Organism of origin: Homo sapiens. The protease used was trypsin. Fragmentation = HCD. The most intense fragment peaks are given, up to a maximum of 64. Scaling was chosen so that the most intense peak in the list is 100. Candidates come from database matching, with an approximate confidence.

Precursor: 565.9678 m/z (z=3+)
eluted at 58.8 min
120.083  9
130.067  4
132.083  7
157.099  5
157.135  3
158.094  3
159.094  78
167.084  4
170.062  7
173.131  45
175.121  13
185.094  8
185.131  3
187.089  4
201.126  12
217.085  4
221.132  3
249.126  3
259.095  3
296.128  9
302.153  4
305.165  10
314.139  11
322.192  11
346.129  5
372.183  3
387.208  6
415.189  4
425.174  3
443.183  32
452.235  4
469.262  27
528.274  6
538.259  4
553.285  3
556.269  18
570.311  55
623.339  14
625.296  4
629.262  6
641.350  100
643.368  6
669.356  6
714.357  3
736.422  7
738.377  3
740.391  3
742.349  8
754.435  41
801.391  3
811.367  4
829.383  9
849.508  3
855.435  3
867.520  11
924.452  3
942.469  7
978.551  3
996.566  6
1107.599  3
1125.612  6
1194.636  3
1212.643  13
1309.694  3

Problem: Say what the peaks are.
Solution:
y1 +R: 175.12
y2 +F: 322.19
y3 +F: 469.26
y4 +T: 570.31
y5 +A: 641.35
y6 +L: 754.44
y7 +L: 867.52
y8 +E: 996.57
y9 +E: 1125.61
y10 +S: 1212.64
y11 +P: 1309.69
b2 +SL: 201.13
b3 +W: 387.21
b7: 829.38
b8 +L: 942.47
y1-NH3: 158.09
y2-NH3: 305.17
y3-NH3: 452.24
y5-H2O: 623.34
y6-H2O: 736.42
y7-H2O: 849.51
y8-H2O: 978.55
y9-H2O: 1107.60
y10-H2O: 1194.64
b5-H2O: 553.29
b7-H2O: 811.37
b8-H2O: 924.45
a2: 173.13
a7: 801.39
internal PS-CO: 157.10
internal LA-CO: 157.14
internal PS-H2O: 167.08
internal PS: 185.09
internal LA: 185.13
internal SE: 217.09
internal TF-CO: 221.13
internal TF: 249.13
internal EE: 259.10
internal PSE-H2O: 296.13
internal PSE: 314.14
internal SEE: 346.13
internal EEL: 372.18
internal PSEE: 443.18
internal PSEEL: 556.27
internal PSEELL: 669.36
F immonium: 120.08
W immonium: 159.09

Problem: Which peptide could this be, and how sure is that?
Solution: SLWPSEELLATFFR (99%)

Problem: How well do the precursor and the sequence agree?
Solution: From the calculated m/z, 565.9629, an error of +8.7 ppm follows.

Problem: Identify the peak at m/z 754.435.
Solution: Ion y6 is the peak at m/z 754.435: the last 6 residues (LATFFR), charge 1+.